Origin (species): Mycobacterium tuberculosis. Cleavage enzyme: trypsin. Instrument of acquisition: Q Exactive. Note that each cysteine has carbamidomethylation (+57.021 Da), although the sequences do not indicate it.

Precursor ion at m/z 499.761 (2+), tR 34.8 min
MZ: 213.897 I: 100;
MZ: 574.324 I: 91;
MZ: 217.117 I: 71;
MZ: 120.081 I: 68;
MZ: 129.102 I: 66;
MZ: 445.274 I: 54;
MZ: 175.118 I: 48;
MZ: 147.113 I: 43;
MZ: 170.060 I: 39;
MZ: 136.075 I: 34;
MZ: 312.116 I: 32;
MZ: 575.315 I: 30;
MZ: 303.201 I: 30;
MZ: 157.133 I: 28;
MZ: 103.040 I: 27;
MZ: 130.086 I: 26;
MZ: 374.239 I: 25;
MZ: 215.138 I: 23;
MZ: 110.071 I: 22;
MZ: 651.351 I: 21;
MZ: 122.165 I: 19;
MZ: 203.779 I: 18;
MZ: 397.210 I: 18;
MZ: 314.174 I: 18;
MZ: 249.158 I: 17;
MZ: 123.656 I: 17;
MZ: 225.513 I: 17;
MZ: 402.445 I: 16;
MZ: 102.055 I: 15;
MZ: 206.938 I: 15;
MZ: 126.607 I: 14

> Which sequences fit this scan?
- (-17.03)-QEALEAAGVK | 0.99

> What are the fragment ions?
ion	m/z
y6	574.324
y1-18	129.102
y5	445.274
y1	147.113
b3	312.116
y3	303.201
y1-17	130.086
y4	374.239
immonium E	102.055

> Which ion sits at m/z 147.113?
m/z 147.113 is y1: the last residue (K), charge 1+.

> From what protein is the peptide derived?
Succinate--CoA ligase [ADP-forming] subunit alpha (sucD, P9WGC7), residues 275 to 284.

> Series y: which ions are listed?
y1, y3, y4, y5 and y6.